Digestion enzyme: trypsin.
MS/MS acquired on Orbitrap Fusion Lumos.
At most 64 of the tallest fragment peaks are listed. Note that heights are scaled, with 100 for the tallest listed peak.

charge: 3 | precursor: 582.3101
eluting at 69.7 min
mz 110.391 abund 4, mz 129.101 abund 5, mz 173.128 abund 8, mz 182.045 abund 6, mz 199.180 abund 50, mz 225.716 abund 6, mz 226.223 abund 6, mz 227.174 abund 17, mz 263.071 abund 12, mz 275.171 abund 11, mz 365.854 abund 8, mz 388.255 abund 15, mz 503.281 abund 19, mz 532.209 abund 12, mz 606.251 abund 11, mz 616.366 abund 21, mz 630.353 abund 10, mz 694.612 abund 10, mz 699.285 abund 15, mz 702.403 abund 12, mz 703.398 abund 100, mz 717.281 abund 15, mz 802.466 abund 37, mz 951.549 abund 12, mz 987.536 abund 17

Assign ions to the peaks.
275.171 (y3 +GAK); 388.255 (y4 +L); 503.281 (y5 +D); 616.366 (y6 +I); 703.398 (y7 +S); 802.466 (y8 +V); 987.536 (y10 +GQ); 227.174 (b2 +LI); 129.101 (y1-H2O); 199.180 (a2); 263.071 (internal-DM(+15.99)); 532.209 (internal-PDM(+15.99)AT)

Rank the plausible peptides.
1. LIPDM(+15.99)ATGQVSIDLGAK	98%

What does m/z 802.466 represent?
You are looking at y8 at m/z 802.466, which corresponds to the last 8 residues (VSIDLGAK), charge 1+.

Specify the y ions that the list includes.
y3, y4, y5, y6, y7, y8 and y10.